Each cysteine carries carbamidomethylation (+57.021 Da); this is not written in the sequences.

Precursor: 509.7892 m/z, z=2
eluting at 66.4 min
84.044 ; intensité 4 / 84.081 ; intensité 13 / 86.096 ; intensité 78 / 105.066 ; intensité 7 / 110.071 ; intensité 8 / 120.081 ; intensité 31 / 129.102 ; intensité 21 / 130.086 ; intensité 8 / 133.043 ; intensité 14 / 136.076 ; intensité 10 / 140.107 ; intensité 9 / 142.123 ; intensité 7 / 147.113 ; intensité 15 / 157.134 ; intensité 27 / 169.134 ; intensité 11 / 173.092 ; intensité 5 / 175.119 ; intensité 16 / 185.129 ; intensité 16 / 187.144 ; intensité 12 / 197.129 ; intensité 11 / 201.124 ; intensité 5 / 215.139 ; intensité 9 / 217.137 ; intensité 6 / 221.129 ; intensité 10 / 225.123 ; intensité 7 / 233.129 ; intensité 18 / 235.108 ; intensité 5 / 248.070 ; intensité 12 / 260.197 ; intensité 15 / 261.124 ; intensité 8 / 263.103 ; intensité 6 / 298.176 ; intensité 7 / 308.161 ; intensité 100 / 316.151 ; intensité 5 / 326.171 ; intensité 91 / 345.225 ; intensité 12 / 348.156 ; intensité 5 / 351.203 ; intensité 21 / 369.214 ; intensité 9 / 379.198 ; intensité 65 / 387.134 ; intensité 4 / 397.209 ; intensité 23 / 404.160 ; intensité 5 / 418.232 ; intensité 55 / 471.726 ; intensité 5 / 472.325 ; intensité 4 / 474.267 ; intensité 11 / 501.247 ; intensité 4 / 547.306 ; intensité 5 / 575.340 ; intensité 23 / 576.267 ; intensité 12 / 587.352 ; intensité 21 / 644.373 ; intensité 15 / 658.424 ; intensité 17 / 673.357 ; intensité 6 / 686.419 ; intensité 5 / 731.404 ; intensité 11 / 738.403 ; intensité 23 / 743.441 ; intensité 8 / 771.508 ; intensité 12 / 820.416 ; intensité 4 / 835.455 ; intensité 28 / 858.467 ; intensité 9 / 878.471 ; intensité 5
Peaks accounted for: imm L/I at 86.096, imm C(cam) at 133.043, y1 at 175.119, b2 at 248.070, y3 at 472.325, y5 at 658.424, y6 at 771.508
Best hit: SCISVLK(prop)R (0.40); else other (0.60)
Measured neutral mass: 1017.564 Da

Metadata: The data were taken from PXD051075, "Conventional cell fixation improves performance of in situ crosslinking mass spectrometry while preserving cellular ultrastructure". The study covers Escherichia coli and Homo sapiens. The sample: strain: A549; material: cells; treatment: no fixation; dose: 1 mM labeling reagent; time: 30 min labeling; medium: Ham's F-12K with 10% FBS. The sample was digested using trypsin. MS instrument: Orbitrap Eclipse | fragmentation: HCD.